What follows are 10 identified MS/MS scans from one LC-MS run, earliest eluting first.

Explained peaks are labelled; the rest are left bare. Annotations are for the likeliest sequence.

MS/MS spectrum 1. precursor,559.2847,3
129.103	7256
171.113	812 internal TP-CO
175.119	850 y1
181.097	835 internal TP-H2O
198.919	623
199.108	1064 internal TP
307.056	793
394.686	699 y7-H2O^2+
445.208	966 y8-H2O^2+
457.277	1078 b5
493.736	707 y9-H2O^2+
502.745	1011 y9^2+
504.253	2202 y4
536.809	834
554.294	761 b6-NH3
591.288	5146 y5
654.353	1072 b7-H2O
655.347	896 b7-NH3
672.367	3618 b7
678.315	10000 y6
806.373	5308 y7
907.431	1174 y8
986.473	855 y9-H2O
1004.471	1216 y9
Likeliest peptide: KVSAANTPTQSSSNQR, 0.99
Mods: none; Chemical formula: C66H114N24O27; Explained intensity: 81%; Cleavages seen: 8 of 15; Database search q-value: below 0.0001

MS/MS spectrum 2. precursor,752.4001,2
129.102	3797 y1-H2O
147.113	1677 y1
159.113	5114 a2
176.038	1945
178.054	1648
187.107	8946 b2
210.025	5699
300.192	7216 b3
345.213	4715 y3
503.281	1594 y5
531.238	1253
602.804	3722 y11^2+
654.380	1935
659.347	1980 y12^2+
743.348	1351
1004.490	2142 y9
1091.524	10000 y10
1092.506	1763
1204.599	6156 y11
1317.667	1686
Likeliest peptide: SVILSEKEDGTPTK, 0.99
Mods: none; Chemical formula: C64H110N16O25; Explained intensity: 77%; Cleavages seen: 7 of 13; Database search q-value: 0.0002; Source protein: Titin (sls, Q9I7U4); Residues: 11452-11465

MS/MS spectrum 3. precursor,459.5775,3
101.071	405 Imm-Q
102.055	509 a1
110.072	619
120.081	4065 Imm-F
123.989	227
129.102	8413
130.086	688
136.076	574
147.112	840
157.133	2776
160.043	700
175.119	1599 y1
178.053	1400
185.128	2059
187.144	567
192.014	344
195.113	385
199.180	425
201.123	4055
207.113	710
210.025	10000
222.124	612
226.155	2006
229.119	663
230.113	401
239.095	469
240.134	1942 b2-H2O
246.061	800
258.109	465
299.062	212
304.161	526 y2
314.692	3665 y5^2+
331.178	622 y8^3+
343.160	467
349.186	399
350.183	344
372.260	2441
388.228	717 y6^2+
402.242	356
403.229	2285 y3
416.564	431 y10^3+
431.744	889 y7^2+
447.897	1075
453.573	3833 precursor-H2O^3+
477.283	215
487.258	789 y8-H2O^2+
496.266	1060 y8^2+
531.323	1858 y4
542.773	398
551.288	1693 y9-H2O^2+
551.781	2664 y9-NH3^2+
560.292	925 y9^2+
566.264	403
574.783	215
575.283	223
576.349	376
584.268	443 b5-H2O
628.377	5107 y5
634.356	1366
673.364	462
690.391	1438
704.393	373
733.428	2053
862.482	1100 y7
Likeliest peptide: EKQESFPKVER, 0.99
Mods: none; Chemical formula: C60H97N17O20; Explained intensity: 41%; Cleavages seen: 10 of 10; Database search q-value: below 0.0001; Source protein: IP13321p (Dmel\CG15784, Q9W4C1); Residues: 510-520

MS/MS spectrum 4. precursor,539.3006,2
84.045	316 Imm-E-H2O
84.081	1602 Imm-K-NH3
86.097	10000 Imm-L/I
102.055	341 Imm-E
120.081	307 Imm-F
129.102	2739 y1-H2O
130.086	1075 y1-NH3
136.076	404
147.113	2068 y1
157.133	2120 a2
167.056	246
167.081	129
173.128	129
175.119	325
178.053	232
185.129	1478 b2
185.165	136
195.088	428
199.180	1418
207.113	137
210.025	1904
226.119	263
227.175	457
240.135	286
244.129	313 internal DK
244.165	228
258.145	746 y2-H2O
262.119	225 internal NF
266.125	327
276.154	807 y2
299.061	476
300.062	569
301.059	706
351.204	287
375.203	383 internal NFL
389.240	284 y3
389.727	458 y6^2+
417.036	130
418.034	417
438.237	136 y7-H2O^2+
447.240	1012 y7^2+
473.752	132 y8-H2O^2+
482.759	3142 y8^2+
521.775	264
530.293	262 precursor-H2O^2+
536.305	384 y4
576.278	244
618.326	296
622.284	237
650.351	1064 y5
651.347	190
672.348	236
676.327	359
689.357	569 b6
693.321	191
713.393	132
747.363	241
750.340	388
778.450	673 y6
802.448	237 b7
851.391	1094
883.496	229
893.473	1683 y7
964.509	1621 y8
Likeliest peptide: IADKNFLEK, 0.99
Mods: none; Chemical formula: C49H80N12O15; Explained intensity: 72%; Cleavages seen: 8 of 8; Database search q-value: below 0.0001
Likely co-fragmented peptide: LITGAGDMTAK, 2+, precursor 539.28. Ions: 227.175 b2 | 622.284 y6 | 693.321 y7 | 750.340 y8 | 851.391 y9

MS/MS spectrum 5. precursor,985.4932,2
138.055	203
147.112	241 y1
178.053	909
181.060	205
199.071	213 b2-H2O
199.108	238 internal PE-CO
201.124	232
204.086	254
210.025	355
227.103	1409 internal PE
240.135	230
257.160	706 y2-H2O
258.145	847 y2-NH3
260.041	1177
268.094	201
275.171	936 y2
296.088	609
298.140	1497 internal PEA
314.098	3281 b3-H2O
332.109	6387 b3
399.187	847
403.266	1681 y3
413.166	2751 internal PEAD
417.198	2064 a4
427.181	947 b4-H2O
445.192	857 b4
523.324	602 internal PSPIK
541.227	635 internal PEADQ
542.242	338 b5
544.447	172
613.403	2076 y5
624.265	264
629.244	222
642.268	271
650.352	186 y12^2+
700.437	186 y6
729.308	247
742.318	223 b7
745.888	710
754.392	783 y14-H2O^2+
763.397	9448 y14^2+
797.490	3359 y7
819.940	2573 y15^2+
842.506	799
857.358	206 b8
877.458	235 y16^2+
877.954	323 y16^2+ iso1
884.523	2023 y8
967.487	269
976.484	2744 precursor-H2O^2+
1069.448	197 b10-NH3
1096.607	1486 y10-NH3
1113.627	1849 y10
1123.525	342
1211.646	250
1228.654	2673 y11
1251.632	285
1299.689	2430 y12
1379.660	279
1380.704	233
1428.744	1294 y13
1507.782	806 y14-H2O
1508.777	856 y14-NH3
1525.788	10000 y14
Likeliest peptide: ESDLPEADQTSPSPIKQK, 0.99
Mods: none; Chemical formula: C83H136N22O33; Explained intensity: 88%; Cleavages seen: 14 of 17; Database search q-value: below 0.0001; Source protein: Translocating chain-associated membrane protein (TRAM, Q9U1L3); Residues: 349-366

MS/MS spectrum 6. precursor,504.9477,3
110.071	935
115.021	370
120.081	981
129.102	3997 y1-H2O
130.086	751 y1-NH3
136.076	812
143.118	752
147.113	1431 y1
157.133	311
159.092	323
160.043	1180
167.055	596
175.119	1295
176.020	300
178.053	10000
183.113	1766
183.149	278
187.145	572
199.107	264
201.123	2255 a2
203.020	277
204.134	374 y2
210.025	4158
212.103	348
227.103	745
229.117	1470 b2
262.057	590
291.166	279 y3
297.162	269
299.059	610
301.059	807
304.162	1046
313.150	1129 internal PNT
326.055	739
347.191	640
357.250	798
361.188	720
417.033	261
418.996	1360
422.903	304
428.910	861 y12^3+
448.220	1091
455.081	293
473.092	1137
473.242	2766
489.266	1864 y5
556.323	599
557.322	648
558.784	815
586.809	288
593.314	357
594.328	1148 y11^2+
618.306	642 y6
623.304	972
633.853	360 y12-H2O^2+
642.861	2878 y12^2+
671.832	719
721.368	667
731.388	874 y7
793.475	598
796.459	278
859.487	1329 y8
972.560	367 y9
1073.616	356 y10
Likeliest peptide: LDPNTIKIEPTSGK, 0.99
Mods: none; Chemical formula: C66H113N17O23; Explained intensity: 33%; Cleavages seen: 11 of 13; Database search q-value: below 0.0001; Source protein: Protein 4.1 homolog (cora, Q9V8R9); Residues: 1177-1190

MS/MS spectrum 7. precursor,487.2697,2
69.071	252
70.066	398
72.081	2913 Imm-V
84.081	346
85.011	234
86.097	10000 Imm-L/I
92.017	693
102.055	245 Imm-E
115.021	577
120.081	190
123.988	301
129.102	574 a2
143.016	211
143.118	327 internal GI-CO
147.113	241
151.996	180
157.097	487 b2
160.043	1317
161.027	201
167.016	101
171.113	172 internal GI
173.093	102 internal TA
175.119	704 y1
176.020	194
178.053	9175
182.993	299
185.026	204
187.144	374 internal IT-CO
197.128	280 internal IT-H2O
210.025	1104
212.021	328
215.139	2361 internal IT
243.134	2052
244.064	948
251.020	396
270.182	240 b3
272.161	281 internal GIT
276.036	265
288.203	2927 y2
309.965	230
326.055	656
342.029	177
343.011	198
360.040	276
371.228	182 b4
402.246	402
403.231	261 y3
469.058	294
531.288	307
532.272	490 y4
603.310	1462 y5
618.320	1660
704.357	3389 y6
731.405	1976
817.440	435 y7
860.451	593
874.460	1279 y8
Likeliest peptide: VGITAEDLR, 0.99
Mods: none; Chemical formula: C41H72N12O15; Explained intensity: 52%; Cleavages seen: 8 of 8; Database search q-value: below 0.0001
Likely co-fragmented peptide: IEISELNR, 2+, precursor 487.27. Ions: 243.134 b2 | 402.246 y3 | 531.288 y4 | 618.320 y5 | 731.405 y6 | 860.451 y7

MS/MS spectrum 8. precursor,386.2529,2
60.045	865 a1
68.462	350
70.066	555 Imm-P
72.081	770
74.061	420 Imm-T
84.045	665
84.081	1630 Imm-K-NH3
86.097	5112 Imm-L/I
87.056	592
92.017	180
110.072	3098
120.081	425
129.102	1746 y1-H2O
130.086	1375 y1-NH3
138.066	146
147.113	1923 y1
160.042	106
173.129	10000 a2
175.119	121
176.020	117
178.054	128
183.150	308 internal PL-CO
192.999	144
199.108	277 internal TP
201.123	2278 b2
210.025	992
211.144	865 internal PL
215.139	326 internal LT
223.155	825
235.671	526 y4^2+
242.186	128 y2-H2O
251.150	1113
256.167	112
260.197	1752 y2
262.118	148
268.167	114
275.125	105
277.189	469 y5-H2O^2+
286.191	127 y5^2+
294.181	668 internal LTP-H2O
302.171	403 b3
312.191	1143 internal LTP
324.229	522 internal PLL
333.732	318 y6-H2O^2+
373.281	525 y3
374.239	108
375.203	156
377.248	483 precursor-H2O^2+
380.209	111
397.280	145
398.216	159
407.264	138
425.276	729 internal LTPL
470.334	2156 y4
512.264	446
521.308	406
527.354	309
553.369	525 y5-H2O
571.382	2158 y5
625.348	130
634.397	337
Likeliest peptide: SLTPLLK, 0.99
Mods: none; Chemical formula: C36H66N8O10; Explained intensity: 76%; Cleavages seen: 5 of 6; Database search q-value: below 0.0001; Source protein: Probable ATP-dependent RNA helicase pitchoune (pit, Q9VD51); Residues: 217-223

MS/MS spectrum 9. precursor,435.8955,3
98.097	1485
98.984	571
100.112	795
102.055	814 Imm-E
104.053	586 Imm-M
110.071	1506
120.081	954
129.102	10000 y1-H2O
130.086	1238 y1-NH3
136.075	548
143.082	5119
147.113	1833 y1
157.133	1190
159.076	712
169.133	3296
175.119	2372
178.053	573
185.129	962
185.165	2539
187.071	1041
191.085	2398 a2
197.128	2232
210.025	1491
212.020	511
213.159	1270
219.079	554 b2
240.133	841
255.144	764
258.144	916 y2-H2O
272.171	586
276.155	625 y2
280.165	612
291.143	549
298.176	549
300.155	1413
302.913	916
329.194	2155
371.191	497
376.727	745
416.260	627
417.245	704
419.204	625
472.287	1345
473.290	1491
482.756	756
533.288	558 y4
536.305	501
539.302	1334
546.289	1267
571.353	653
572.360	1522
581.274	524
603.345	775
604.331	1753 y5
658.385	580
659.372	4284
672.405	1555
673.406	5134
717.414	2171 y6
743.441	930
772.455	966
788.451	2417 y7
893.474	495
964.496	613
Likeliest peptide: SMDALALAEKEK, 0.99
Mods: none; Chemical formula: C55H96N14O20S; Explained intensity: 28%; Cleavages seen: 7 of 11; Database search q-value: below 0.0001

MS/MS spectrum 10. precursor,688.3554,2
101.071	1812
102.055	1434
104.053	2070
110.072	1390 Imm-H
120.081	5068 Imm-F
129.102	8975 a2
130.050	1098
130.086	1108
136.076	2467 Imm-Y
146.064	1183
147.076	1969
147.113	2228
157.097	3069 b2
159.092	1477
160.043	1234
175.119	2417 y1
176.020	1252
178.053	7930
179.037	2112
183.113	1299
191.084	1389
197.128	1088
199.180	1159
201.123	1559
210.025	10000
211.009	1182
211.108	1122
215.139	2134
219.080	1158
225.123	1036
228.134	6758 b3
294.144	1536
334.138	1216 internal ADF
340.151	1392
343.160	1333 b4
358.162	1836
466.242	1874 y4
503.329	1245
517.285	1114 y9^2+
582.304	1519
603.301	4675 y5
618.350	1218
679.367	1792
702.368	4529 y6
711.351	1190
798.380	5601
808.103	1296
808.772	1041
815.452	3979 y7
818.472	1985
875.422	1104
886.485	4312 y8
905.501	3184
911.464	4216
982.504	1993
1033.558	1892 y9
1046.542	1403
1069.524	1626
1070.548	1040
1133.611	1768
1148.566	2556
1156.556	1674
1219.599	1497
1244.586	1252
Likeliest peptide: GVADFAIVHYAGR, 0.90
Mods: none; Chemical formula: C63H94N18O17; Explained intensity: 37%; Cleavages seen: 9 of 12; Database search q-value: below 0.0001

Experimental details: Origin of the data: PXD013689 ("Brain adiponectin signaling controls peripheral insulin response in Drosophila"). This sample is of Drosophila melanogaster origin. Anti-Myc µMACS immunoprecipitation from whole larval lysate, SDS elution, trypsin digestion, nanoLC-MS/MS on EASY-nLC 1000 with Q Exactive Plus; Mascot/Proline identification, spectral-count quantification with an edgeR negative-binomial test. Conditions of this sample: material: whole larvae lysate; extract: anti-Myc immunoprecipitation. Digestion enzyme: trypsin.